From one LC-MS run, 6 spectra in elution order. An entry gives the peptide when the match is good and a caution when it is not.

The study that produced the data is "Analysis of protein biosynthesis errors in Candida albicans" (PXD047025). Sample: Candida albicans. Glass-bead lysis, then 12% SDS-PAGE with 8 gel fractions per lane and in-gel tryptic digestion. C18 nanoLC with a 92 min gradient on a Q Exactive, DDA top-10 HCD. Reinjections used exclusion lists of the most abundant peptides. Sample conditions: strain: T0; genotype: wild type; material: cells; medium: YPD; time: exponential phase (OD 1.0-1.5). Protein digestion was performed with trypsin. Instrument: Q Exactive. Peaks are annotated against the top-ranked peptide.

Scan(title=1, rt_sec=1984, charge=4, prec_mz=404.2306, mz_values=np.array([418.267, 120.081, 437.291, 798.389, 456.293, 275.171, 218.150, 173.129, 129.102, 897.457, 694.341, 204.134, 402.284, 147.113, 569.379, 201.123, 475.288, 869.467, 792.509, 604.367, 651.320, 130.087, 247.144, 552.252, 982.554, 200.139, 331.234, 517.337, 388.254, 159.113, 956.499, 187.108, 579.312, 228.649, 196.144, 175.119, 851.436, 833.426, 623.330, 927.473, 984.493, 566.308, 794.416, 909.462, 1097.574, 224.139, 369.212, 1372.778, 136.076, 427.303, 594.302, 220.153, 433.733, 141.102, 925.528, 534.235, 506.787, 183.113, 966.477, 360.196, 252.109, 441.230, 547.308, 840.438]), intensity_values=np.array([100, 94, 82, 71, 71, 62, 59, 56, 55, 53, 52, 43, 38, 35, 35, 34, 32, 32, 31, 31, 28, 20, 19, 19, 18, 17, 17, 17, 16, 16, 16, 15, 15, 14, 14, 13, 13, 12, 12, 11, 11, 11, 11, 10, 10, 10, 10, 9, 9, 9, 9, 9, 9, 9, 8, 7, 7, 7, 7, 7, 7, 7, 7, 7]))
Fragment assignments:
  147.113 y1
  218.150 y2
  331.234 y3
  418.267 y4
  517.337 y5
  604.367 y6
  247.144 b2
  798.389 b7
  897.457 b8
  1097.574 b10
  129.102 y1-H2O
  130.087 y1-NH3
  200.139 y2-H2O
  201.123 y2-NH3
  869.467 a8
  120.081 immonium F
Assignment: FVGHKGD[+57.0215]VLSVSIAK (long shot, 20%); alternatively FVGH[+57.0215]KGDVLSVSIAK (long shot, 20%); alternatively [+57.0215]-FVGHKGDVLSVSIAK (long shot, 15%); alternatively FVGHK[+57.0215]GDVLSVSIAK (long shot, 10%)
These differ only in where the modification sits.

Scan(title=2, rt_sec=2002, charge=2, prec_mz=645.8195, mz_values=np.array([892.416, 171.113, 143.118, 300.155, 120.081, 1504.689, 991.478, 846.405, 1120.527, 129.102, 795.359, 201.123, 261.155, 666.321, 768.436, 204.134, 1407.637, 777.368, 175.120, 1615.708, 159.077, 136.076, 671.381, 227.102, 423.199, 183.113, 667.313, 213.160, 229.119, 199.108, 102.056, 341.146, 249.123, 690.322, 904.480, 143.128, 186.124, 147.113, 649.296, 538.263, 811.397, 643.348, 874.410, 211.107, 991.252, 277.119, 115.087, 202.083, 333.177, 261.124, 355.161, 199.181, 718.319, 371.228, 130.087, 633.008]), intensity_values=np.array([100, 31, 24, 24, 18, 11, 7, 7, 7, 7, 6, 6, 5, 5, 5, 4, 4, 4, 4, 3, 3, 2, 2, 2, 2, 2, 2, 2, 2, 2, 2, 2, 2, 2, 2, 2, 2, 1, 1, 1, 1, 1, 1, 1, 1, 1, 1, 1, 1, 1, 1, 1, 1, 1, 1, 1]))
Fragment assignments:
  175.120 y1
  538.263 y4
  666.321 y5
  795.359 y6
  892.416 y7
  991.478 y8
  1120.527 y9
  171.113 b2
  300.155 b3
  649.296 y5-NH3
  874.410 y7-H2O
  143.118 a2
  199.108 int PE-CO
  201.123 int VE-CO
  211.107 int VE-H2O
  227.102 int PE
  229.119 int VE
  355.161 int PEQ
  102.056 immonium E
  136.076 immonium Y
Assignment: AVEVPEQT[+27.9949]AYR (very likely, 85%)
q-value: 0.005; Protein: Large ribosomal subunit protein eL13 (RPL13, O59931)

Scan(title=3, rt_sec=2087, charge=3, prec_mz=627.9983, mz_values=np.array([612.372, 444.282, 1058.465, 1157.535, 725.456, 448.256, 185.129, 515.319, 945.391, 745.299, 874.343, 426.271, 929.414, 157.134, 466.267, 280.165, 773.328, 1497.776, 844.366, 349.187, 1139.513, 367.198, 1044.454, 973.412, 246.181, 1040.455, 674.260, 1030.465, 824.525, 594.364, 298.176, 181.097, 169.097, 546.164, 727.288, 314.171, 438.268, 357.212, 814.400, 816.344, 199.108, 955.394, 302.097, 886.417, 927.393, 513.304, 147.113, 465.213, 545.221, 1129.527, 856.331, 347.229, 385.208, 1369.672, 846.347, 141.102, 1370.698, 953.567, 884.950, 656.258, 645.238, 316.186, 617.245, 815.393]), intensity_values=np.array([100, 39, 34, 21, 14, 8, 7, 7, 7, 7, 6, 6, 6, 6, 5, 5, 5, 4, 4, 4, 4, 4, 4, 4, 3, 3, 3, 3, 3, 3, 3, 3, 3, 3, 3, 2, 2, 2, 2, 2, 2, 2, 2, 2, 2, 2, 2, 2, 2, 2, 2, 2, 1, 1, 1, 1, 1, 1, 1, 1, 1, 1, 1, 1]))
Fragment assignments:
  147.113 y1
  246.181 y2
  347.229 y3
  444.282 y4
  515.319 y5
  612.372 y6
  725.456 y7
  824.525 y8
  953.567 y9
  1497.776 y13
  884.950 y16++
  185.129 b2
  314.171 b3
  385.208 b4
  513.304 b5
  814.400 b7
  929.414 b8
  465.213 b8++
  1058.465 b9
  1157.535 b10
  426.271 y4-H2O
  594.364 y6-H2O
  298.176 y6-NH3++
  367.198 b4-H2O
  1040.455 b9-H2O
  1139.513 b10-H2O
  157.134 a2
  357.212 a4
  1030.465 a9
  141.102 int PA-CO
  169.097 int PA
  181.097 int PT-H2O
  199.108 int PT
  302.097 int D[+57.0215]E
  466.267 int PAPTV
  545.221 int KD[+57.0215]ED
Assignment: IAEAKD[+57.0215]EDEVIPAPTVK (long shot, 35%); alternatively IAEAKDE[+57.0215]DEVIPAPTVK (long shot, 30%)
These differ only in where the modification sits.

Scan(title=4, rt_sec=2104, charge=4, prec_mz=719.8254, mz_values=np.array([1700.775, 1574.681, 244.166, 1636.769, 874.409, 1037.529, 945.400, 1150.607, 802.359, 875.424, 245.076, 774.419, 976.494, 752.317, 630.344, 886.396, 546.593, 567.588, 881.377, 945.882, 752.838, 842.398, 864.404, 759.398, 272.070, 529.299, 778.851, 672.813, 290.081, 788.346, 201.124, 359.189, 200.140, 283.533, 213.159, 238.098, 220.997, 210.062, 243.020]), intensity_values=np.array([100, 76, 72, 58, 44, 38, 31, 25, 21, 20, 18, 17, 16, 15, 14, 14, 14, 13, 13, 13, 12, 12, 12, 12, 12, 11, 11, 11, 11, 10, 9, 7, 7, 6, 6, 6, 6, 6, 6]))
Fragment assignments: no ion series assigned
Assignment: not identified

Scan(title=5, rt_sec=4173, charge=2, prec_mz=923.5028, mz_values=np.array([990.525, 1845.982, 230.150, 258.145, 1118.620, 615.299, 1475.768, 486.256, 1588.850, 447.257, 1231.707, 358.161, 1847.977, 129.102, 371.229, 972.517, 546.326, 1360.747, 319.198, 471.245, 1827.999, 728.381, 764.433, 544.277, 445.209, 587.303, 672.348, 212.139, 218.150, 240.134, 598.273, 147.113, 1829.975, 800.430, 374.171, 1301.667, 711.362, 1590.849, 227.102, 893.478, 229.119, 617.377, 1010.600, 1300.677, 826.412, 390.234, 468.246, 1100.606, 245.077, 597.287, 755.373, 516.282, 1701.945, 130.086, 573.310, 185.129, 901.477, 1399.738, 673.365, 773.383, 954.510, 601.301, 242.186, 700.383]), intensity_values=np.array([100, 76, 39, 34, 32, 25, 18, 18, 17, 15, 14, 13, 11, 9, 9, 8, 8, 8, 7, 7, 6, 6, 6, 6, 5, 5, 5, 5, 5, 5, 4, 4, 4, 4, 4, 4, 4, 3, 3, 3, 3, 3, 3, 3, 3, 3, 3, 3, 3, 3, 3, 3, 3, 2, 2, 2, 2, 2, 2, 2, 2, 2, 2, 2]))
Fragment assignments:
  147.113 y1
  218.150 y2
  319.198 y3
  390.234 y4
  447.257 y5
  546.326 y6
  764.433 y8
  893.478 y9
  990.525 y10
  1118.620 y11
  1231.707 y12
  1360.747 y13
  1475.768 y14
  1588.850 y15
  1701.945 y16
  258.145 b2
  371.229 b3
  486.256 b4
  615.299 b5
  728.381 b6
  1300.677 b11
  1399.738 b12
  700.383 b12++
  129.102 y1-H2O
  130.086 y1-NH3
  972.517 y10-H2O
  1100.606 y11-H2O
  240.134 b2-H2O
  468.246 b4-H2O
  597.287 b5-H2O
  230.150 a2
  587.303 a5
  227.102 int PE
  229.119 int LD
  242.186 int LK
  245.077 int DE
  358.161 int LDE
  374.171 int PEF
  445.209 int PEFA
  471.245 int LLDE
  544.277 int PEFAV
  601.301 int PEFAVG
Assignment: [+57.0215]-SLLDELKPEFAVGATAK (very likely, 85%)
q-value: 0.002; Protein: Small ribosomal subunit protein RACK1 (ASC1, P83774)

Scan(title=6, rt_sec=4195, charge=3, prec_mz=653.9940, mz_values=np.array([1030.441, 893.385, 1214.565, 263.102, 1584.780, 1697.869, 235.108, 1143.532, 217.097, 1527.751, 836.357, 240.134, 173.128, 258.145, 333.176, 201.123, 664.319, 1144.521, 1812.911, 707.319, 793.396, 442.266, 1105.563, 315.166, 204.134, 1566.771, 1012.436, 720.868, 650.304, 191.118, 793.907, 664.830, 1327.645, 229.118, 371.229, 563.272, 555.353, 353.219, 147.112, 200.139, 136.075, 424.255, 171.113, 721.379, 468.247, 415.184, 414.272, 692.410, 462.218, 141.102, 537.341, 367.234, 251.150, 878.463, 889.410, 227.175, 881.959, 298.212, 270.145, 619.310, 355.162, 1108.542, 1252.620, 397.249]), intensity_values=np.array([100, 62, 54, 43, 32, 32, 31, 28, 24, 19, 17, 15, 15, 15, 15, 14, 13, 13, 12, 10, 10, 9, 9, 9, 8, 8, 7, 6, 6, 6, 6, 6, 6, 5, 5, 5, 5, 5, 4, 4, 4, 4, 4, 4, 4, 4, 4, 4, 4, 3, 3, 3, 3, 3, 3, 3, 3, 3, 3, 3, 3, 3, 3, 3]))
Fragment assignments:
  147.112 y1
  333.176 y2
  462.218 y3
  563.272 y4
  650.304 y5
  707.319 y6
  836.357 y7
  893.385 y8
  1030.441 y9
  1143.532 y10
  1214.565 y11
  1327.645 y12
  664.319 y12++
  720.868 y13++
  1527.751 y14
  1584.780 y15
  1697.869 y16
  1812.911 y17
  263.102 b2
  315.166 y2-H2O
  1012.436 y9-H2O
  1566.771 y15-H2O
  235.108 a2
  171.113 int LG
  173.128 int SL-CO
  201.123 int SL
  227.175 int LL
  229.118 int DL
  240.134 int LGS-H2O
  251.150 int LH
  258.145 int LGS
  298.212 int LLA
  371.229 int LGSL
Assignment: FDLGSLLALHGEGSTEE[+57.0215]K (likely, 65%); alternatively FDLGSLLALHGEGSTEEK[+57.0215] (long shot, 5%)
These differ only in where the modification sits.